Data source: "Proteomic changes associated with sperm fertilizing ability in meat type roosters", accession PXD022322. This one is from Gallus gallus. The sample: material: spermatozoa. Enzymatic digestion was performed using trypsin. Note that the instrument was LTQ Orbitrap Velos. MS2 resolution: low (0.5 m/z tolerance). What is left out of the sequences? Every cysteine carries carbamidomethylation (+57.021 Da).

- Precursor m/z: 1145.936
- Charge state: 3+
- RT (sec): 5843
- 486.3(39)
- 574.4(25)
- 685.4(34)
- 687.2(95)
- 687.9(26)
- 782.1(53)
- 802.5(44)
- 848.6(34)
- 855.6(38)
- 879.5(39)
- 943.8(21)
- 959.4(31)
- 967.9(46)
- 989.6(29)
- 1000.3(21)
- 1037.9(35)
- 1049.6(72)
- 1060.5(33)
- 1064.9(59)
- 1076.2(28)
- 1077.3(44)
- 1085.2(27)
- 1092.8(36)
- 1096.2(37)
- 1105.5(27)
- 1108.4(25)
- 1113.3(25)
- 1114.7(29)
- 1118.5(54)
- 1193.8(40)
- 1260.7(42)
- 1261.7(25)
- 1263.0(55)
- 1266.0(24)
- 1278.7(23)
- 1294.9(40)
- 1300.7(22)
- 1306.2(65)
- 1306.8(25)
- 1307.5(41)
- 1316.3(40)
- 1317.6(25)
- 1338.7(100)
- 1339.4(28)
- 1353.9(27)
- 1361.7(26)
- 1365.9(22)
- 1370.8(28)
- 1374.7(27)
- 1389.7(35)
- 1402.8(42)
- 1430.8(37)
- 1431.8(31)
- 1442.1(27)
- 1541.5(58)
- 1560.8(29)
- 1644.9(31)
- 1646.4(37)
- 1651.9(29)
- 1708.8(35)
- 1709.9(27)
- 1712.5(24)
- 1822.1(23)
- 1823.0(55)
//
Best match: ILQDYKSLQDIIAILGM(+15.99)DELSEEDKLTVAR
How sure: 99%
Molecular formula: C150H251N37O52S; Intensity explained: 37%; Cleavages seen: 15 of 29; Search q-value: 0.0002; Observed mass: 3434.786 Da; Order not shown by the fragments: I1-Q3, Y5-K6, L8-I12, M17-D18, K25-R30
Peak assignments: 574.4 = y_10 2+ | 687.2 = y_6 | 802.5 = y_7 | 848.6 = b_7 | 967.9 = y_17 2+ | 989.6 = y_26 3+ | 1060.5 = y_9 | 1108.4 = y_29 3+ or y_20-NH3 2+ | 1260.7 = y_11 | 1261.7 = y_11 iso1 | 1294.9 = y_23 2+ | 1300.7 = b_11-NH3 | 1317.6 = b_11 or b_23 2+ | 1338.7 = y_24 2+ | 1389.7 = y_12 | 1430.8 = b_12 | 1431.8 = b_12 iso1 | 1541.5 = y_27 2+ | 1651.9 = y_14 | 1708.8 = y_15 | 1709.9 = y_15 iso1 | 1822.1 = y_16